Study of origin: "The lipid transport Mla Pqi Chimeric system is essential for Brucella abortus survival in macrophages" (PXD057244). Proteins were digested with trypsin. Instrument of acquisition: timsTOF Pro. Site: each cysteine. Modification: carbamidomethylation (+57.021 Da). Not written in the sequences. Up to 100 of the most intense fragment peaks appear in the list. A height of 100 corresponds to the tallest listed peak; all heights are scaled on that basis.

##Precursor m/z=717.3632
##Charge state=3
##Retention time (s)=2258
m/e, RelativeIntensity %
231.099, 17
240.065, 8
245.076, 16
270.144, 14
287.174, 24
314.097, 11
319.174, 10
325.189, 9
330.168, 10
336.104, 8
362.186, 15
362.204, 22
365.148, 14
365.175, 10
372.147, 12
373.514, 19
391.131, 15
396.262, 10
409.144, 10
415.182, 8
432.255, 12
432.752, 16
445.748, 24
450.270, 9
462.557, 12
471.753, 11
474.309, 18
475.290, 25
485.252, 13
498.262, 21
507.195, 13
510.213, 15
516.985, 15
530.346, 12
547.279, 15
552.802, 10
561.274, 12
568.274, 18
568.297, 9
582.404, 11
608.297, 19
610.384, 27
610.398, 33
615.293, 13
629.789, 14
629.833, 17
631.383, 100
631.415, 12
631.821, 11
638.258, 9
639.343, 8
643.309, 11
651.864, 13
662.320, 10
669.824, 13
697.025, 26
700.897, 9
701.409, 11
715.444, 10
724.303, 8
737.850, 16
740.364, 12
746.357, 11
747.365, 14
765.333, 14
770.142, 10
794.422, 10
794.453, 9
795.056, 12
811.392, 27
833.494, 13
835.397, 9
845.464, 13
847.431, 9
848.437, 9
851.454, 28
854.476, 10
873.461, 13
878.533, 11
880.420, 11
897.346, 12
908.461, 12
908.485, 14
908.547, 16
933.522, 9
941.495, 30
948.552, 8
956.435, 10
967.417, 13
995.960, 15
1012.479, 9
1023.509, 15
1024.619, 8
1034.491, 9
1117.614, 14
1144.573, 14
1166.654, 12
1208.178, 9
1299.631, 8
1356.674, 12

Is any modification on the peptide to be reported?
No, none to report.

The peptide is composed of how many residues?
A total of 20 residues.

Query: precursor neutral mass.
Evaluating 3 × (m/z − 1.00728) gives 2149.068 Da.

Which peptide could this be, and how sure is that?
#1 TGKPLLDESWDGGYGVIQSK (confident, 99%)

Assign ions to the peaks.
ion	m/z
b3-NH3	270.144
b3	287.174
y3	362.204
int(GKPL)	396.262
y9-H2O²⁺	445.748
y4	475.290
int(PLLDE)	568.297
a6	582.404
b6	610.398
y6	631.383
b13-H2O²⁺	669.824
y7	794.453
y8	851.454
b8	854.476
y9	908.485
b9	941.495
y10	1023.509
b12	1299.631
b13	1356.674

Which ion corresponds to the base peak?
m/z 631.383 corresponds to y6, i.e. the last 6 residues (GVIQSK), charge 1+.